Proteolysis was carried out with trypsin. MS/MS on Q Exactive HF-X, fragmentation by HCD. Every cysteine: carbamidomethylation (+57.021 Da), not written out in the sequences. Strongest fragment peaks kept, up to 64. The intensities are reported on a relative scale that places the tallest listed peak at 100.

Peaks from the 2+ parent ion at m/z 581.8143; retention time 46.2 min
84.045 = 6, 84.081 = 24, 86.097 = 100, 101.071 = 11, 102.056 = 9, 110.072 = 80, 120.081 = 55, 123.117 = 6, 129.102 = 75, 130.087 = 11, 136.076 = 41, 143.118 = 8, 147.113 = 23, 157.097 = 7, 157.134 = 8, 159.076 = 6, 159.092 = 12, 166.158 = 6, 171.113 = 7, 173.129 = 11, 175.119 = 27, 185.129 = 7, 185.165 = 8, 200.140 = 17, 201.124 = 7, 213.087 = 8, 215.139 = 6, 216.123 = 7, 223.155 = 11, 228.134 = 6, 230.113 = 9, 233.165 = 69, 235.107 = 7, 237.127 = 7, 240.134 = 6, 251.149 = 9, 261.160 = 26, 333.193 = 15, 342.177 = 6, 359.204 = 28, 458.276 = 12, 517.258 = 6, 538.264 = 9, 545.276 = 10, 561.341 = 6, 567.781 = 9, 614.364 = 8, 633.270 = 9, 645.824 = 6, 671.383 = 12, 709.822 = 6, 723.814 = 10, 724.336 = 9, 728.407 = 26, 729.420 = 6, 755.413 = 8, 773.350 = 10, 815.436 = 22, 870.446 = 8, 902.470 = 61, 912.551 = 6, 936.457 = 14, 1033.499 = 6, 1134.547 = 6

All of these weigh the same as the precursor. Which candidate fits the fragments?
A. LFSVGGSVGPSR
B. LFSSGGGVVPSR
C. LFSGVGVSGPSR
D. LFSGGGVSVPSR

It's B: LFSSGGGVVPSR.

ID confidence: 99%
Assignments: 86.097 (imm. L/I), 120.081 (imm. F), 129.102 (int(GV-28)), 157.097 (int(GV)), 175.119 (y1), 233.165 (a2), 235.107 (int(FS)), 261.160 (b2), 342.177 (y3-17), 359.204 (y3), 458.276 (y4), 614.364 (y6), 671.383 (y7), 728.407 (y8), 815.436 (y9), 902.470 (y10)